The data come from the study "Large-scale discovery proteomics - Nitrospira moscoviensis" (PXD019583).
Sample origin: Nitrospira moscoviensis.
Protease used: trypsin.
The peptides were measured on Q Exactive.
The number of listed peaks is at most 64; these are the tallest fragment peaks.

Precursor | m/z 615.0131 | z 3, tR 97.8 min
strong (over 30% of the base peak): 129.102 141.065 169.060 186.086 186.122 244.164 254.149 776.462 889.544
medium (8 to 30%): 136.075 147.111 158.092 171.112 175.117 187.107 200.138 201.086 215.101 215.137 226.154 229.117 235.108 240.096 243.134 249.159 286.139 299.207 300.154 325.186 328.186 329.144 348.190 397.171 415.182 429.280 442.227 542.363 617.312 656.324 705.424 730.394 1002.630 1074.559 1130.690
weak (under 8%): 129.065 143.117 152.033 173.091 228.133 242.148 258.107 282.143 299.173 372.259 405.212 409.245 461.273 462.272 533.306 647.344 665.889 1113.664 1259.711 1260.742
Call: ANIDVAEQLLAYLGKPK
Chance of being right: 99%
Elemental formula: C84H139N21O25; Calculated monoisotopic mass: 1842.0251 Da; Share of listed intensity explained: 80%; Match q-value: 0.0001; From protein: dTDP-glucose 4,6-dehydratase (rmlB, A0A0K2GGY4); Measured neutral mass: 1842.017 Da
Peak assignments: 129.10 (y1-H2O) | 136.08 (Y immonium) | 143.12 (internal-VA-CO) | 147.11 (y1) | 158.09 (a2) | 169.06 (b2-NH3) | 171.11 (internal-VA) | 173.09 (internal-AE-CO) | 186.09 (b2) | 186.12 (internal-GK) | 187.11 (internal-DV-CO) | 200.14 (internal-NI-CO) | 201.09 (internal-AE) | 215.10 (internal-DV) | 226.15 (y2-H2O) | 228.13 (internal-NI) | 229.12 (internal-ID) | 235.11 (internal-AY) | 240.10 (internal-EQ-H2O) | 242.15 (internal-QL) | 244.16 (y2) | 258.11 (internal-EQ) | 282.14 (b3-NH3) | 286.14 (internal-DVA) | 299.17 (b3) | 299.21 (internal-LGK) | 300.15 (internal-VAE) | 328.19 (internal-IDV) | 329.14 (internal-AEQ) | 348.19 (internal-LAY) | 372.26 (y3) | 397.17 (b4-NH3) | 405.21 (internal-AYLG) | 415.18 (internal-DVAE) | 429.28 (y4) | 442.23 (internal-NIDV) | 461.27 (internal-LLAY) | 462.27 (internal-YLGK) | 542.36 (y5) | 665.89 (y12^2) | 705.42 (y6) | 776.46 (y7) | 889.54 (y8) | 1002.63 (y9) | 1113.66 (y10-NH3) | 1130.69 (y10)